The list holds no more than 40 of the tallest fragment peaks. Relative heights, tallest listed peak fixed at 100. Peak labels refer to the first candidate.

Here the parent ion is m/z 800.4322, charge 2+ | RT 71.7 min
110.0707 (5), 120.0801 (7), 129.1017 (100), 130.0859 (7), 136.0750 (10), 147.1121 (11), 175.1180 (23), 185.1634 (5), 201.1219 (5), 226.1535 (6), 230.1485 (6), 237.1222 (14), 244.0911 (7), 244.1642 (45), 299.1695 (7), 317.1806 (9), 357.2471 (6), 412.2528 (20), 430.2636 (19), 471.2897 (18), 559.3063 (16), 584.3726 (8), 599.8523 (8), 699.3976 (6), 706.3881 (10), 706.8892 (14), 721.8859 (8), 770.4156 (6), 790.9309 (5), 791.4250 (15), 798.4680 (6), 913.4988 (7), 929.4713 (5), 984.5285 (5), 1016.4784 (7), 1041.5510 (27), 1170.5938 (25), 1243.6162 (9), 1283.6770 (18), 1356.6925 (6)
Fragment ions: y1 at 147.11 | y2 at 244.16 | y3 at 357.25 | y4 at 471.29 | y5 at 584.37 | y6 at 699.40 | y7 at 798.47 | y8 at 913.50 | y9 at 984.53 | y10 at 1041.55 | y11 at 1170.59 | y12 at 1283.68 | y13++ at 706.39 | b3 at 317.18 | b4 at 430.26 | b5 at 559.31 | b10 at 1016.48 | b12 at 1243.62 | b13 at 1356.69 | y1-H2O at 129.10 | y1-NH3 at 130.09 | y2-H2O at 226.15 | b3-H2O at 299.17 | b4-H2O at 412.25 | precursor-H2O++ at 791.43 | int TK at 230.15 | int GAD at 244.09 | y13++ isotope at 706.89
Peptide call: STKLEGADVDINLPK
ID confidence: very high
Mods: none
Theoretical neutral mass: 1598.8516 Da
Mass error: -1.1 ppm
Source protein: AHNAK nucleoprotein (AHNAK, A0A671VWS5)
Measured neutral mass: 1598.850 Da
Order not shown by the fragments: S1-T2

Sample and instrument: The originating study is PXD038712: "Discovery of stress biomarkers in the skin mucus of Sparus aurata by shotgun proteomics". The specimen is from Sparus aurata. Sample details: material: skin mucus; treatment: hypoxia. Proteolytic enzyme: trypsin. Spectra from Q Exactive.